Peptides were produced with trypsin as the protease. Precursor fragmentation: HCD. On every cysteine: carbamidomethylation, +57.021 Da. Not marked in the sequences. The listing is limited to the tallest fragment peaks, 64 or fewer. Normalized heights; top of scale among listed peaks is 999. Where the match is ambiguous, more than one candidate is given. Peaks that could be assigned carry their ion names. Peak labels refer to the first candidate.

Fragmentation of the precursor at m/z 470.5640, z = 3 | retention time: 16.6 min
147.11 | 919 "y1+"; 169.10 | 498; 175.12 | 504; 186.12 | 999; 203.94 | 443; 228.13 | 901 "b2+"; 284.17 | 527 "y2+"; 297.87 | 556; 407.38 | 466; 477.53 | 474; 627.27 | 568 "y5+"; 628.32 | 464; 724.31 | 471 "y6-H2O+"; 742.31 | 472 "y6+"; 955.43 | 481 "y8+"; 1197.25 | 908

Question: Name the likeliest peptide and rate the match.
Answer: INVQNVDDNNHK - 99%

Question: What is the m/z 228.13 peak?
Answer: m/z 228.13 represents b2+, namely the first 2 residues (IN), charge 1+.